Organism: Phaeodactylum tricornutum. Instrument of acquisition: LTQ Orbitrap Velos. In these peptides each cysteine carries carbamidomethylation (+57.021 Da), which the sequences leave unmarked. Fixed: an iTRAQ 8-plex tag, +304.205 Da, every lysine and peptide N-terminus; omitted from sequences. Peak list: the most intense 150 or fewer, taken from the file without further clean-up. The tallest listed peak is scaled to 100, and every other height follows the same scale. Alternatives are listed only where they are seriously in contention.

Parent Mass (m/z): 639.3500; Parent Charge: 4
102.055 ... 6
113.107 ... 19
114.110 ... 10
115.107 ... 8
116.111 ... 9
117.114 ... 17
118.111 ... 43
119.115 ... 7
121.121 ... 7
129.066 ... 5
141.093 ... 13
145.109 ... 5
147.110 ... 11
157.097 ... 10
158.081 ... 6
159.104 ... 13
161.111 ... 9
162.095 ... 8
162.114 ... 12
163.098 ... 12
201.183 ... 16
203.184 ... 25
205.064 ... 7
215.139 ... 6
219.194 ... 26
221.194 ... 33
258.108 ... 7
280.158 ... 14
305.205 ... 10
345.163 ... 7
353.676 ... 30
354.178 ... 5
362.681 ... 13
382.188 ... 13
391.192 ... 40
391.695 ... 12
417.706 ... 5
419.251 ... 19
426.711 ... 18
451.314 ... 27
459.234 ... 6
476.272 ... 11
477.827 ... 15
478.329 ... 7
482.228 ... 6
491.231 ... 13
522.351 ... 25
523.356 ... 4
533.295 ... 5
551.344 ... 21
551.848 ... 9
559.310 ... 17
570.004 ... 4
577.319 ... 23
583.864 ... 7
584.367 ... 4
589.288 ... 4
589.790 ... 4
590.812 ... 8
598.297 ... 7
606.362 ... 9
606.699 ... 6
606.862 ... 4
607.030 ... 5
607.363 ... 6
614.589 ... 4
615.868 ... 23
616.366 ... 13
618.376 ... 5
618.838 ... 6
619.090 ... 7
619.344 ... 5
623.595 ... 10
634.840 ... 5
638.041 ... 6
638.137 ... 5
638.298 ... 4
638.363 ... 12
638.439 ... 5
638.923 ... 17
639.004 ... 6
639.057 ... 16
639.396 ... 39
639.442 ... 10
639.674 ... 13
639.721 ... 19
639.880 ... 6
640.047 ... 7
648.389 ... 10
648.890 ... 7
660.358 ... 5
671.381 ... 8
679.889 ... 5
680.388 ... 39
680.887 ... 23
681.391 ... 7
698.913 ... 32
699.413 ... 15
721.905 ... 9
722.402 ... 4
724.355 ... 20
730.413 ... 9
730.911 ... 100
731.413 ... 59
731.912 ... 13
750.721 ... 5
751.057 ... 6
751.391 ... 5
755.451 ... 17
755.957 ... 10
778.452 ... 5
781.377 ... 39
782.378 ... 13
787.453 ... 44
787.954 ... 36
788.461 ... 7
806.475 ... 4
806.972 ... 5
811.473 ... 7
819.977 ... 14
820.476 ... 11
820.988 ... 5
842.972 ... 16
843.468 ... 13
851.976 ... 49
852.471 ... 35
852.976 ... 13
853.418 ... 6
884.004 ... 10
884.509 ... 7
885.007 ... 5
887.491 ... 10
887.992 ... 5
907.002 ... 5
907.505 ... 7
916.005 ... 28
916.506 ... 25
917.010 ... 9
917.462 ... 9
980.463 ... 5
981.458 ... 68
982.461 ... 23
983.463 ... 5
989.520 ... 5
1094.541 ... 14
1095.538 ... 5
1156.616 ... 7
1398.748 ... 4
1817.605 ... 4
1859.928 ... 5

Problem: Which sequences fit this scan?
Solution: NGTM(+15.99)GAELTEEM(+15.99)KAK [99%]

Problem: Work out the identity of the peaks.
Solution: y1 (451.31) | y2 (522.35) | y3++ (477.83) | y4++ (551.34) | y5++ (615.87) | y6++ (680.39) | y7++ (730.91) | y8++ (787.45) | y9++ (851.98) | y10++ (887.49) | y11++ (916.01) | y12++ (989.52) | b1 (419.25) | b2 (476.27) | b3 (577.32) | b4 (724.36) | b5 (781.38) | b7 (981.46) | b8 (1094.54) | y5-CH4SO++ (583.86) | y6-CH4SO++ (648.39) | y6-H2O++ (671.38) | y7-CH4SO++ (698.91) | y7-H2O++ (721.91) | y8-CH4SO++ (755.45) | y8-H2O++ (778.45) | y9-CH4SO++ (819.98) | y9-H2O++ (842.97) | y11-CH4SO++ (884.00) | y11-H2O++ (907.00) | b3-H2O (559.31) | b4-CH4SO (660.36) | b7-CH4SO (917.46) | precursor-H2O++++ (634.84) | int. GA (129.07) | int. M(+15.99)G (205.06) | int. LT (215.14) | int. GAE (258.11) | Imm-E (102.06) | reporter (113.11) | reporter (114.11) | reporter (115.11) | reporter (116.11) | reporter (117.11) | reporter (118.11) | reporter (119.12) | reporter (121.12) | y3++ iso1 (478.33) | y2 iso1 (523.36) | y4++ iso1 (551.85) | y5-CH4SO++ iso1 (584.37) | y5++ iso1 (616.37) | y6-CH4SO++ iso1 (648.89) | y6++ iso1 (680.89) | y6++ iso2 (681.39) | y7-CH4SO++ iso1 (699.41) | y7-H2O++ iso1 (722.40) | y7++ iso1 (731.41) | y7++ iso2 (731.91) | y8-CH4SO++ iso1 (755.96) | b5 iso1 (782.38) | y8++ iso1 (787.95) | y8++ iso2 (788.46) | y9-CH4SO++ iso1 (820.48) | y9-CH4SO++ iso2 (820.99) | y9-H2O++ iso1 (843.47) | y9++ iso1 (852.47) | y9++ iso2 (852.98) | y11-CH4SO++ iso1 (884.51) | y11-CH4SO++ iso2 (885.01) | y10++ iso1 (887.99) | y11-H2O++ iso1 (907.51) | y11++ iso1 (916.51) | y11++ iso2 (917.01) | b7 iso1 (982.46) | b7 iso2 (983.46) | b8 iso1 (1095.54)

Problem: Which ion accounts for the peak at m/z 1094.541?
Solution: Identity of m/z 1094.541: b8 - the first 8 residues (NGTMGAEL), charge 1+.

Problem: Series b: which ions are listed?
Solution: b1, b2, b3, b4, b5, b7 and b8.